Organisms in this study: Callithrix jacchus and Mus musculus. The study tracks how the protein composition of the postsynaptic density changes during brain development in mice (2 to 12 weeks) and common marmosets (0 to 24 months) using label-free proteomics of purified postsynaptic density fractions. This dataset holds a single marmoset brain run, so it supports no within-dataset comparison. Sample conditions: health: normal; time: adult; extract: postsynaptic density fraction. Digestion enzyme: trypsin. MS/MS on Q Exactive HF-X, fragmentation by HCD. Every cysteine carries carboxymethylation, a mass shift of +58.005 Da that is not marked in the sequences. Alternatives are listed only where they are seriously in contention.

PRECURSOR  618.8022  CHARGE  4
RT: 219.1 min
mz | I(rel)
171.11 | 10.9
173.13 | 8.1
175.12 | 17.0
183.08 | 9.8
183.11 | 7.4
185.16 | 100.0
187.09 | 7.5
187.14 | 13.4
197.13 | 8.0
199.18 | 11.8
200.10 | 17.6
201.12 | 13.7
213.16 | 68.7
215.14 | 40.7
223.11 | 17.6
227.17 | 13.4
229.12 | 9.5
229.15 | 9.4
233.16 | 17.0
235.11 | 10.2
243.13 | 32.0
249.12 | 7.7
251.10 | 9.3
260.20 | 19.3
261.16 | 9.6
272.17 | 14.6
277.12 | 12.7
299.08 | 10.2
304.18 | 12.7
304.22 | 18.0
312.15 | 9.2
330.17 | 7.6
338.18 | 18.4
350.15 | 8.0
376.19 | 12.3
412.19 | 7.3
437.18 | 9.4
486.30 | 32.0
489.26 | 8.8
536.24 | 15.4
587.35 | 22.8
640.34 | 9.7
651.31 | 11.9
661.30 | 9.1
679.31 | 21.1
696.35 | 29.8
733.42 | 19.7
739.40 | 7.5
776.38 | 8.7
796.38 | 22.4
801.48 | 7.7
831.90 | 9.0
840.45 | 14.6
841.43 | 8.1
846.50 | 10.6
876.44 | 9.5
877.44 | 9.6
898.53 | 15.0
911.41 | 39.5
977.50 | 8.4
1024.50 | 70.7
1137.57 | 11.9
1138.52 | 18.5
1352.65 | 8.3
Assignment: LESYWIEAQTLCHTVNEHLK - confident
PTMs: only the fixed ones | Molecular formula: C110H166N28O35S | Calculated mass: 2471.1791 Da | Mass error: +0.2 ppm | Explained intensity: 24% | Bonds covered: 11 of 19 | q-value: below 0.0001
Fragment assignments: 215.14 is a2, 243.13 is b2, 260.20 is y2, 312.15 is b3-H2O, 330.17 is b3, 338.18 is int HTV, 437.18 is int SYW, 489.26 is y8²⁺, 640.34 is y5, 651.31 is a5, 661.30 is b5-H2O, 679.31 is b5, 739.40 is y6, 776.38 is y13²⁺, 831.90 is y14-H2O²⁺, 840.45 is y7, 1138.52 is y9, 1352.65 is y11